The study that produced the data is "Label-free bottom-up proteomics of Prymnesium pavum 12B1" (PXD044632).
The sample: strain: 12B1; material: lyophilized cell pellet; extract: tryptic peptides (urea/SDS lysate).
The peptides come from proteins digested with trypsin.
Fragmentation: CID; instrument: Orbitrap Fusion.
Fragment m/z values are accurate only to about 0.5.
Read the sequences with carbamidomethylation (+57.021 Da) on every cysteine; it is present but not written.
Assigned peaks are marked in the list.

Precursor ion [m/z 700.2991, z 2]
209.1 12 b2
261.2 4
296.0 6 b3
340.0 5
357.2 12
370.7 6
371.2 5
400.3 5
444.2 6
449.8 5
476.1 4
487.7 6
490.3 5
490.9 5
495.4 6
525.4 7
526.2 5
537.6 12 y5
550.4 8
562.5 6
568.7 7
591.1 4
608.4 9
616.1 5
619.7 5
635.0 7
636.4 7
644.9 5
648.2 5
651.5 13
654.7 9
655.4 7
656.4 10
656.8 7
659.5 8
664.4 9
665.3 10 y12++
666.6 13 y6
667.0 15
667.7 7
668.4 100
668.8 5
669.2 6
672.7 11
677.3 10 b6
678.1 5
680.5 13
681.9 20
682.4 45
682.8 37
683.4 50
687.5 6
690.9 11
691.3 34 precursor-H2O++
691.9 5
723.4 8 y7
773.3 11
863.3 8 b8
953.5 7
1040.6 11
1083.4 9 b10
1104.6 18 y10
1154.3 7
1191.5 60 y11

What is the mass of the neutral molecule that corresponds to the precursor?
Subtract 1.00728 from the m/z and multiply the result by 2: 1398.584 Da.

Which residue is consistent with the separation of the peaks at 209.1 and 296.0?
The distance between the peaks is 86.9, which fits the residue mass of serine (S), 87.0.

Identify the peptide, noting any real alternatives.
AHSSM[Oxidation]M[Oxidation]GEGYAVK (0.99)

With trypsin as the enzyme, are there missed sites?
Zero.

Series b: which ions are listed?
b2, b3, b6, b8 and b10.

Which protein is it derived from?
Phosphoglycerate kinase (AB1Y20_015805, A0AB34K1V0), residues 174 to 186.

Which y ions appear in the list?
y5, y6, y7, y10, y11 and y12.